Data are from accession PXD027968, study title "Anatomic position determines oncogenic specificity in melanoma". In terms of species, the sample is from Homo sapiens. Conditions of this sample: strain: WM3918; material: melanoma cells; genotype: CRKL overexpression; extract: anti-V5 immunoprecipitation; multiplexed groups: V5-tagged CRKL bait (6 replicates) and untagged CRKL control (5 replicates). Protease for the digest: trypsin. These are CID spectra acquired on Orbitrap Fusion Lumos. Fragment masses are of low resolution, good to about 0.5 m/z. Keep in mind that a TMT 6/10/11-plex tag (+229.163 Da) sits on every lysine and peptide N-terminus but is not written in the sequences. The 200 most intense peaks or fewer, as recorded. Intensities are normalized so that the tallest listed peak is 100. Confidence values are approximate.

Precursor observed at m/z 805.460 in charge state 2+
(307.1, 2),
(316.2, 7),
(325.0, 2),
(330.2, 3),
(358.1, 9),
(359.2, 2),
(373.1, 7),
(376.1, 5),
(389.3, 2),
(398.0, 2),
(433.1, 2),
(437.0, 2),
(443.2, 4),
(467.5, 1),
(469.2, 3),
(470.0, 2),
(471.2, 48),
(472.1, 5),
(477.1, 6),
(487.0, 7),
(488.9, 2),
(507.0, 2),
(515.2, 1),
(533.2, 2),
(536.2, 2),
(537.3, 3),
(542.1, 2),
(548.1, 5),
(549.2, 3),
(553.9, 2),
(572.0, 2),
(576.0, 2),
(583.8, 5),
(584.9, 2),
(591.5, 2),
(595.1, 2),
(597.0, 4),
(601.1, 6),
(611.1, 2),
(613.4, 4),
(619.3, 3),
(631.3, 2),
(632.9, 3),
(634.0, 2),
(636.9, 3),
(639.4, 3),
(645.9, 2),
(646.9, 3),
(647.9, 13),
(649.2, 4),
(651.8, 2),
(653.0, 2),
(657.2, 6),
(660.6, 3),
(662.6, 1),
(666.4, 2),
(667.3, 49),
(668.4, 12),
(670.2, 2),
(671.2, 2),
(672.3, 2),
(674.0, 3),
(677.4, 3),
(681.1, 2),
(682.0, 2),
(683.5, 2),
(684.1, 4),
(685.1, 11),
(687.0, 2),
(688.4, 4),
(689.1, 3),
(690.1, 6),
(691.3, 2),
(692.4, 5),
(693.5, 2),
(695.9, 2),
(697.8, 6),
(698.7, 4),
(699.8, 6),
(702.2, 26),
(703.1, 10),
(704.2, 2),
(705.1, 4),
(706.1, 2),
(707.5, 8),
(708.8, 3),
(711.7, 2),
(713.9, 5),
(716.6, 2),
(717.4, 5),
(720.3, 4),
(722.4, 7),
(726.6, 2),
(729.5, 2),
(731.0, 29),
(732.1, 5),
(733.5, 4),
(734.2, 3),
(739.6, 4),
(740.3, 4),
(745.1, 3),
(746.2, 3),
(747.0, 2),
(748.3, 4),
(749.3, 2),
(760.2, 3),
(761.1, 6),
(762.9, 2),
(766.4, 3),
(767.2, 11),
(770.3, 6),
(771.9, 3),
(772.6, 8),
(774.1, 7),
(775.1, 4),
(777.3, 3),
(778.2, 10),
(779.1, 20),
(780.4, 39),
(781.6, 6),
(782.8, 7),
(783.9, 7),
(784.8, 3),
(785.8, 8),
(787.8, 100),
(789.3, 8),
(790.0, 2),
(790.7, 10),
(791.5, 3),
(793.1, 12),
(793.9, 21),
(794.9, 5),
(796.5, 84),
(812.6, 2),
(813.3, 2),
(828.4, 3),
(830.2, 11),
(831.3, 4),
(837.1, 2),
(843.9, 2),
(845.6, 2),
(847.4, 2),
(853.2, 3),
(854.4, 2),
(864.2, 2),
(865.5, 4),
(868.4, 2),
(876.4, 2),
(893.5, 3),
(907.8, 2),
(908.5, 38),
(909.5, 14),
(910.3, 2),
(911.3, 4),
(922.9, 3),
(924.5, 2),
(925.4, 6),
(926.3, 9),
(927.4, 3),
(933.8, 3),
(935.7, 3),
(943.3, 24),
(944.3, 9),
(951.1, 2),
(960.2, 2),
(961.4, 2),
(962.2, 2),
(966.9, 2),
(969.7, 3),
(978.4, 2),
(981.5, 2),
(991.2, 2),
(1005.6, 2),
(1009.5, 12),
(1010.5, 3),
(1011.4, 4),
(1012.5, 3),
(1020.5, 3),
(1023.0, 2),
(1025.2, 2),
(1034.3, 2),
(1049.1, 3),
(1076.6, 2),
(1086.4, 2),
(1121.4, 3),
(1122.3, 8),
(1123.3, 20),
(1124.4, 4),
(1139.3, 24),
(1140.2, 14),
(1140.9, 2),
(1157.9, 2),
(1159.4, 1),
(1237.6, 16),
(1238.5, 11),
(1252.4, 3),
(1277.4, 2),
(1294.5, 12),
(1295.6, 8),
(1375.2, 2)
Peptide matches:
#1 QIPVLQTNNGPSL: confident, 99%
Modified residues: only the fixed ones; Molecular formula: C68[13C]4H121N18[15N]O22; Calculated mass: 1608.9038 Da; Intensity explained: 42%; Bonds covered: 9 of 12; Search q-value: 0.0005; Protein's organism: Homo sapiens; Residues whose order the peaks leave open: P3-V4, P11-L13
Peaks accounted for: 330.2 is a1 | 358.1 is b1 | 359.2 is b1 isotope | 373.1 is y4 | 443.2 is a2 | 471.2 is b2 | 472.1 is b2 isotope | 487.0 is y5 | 667.3 is b4 | 668.4 is b4 isotope | 684.1 is y7-H2O | 685.1 is y7-NH3 | 702.2 is y7 | 703.1 is y7 isotope | 780.4 is b5 | 796.5 is precursor-H2O++ | 830.2 is y8 | 831.3 is y8 isotope | 908.5 is b6 | 909.5 is b6 isotope | 926.3 is y9-NH3 | 927.4 is y9-NH3 isotope | 943.3 is y9 | 944.3 is y9 isotope | 1009.5 is b7 | 1010.5 is b7 isotope | 1121.4 is y11-H2O | 1139.3 is y11 | 1140.2 is y11 isotope | 1237.6 is b9 | 1238.5 is b9 isotope | 1294.5 is b10 | 1295.6 is b10 isotope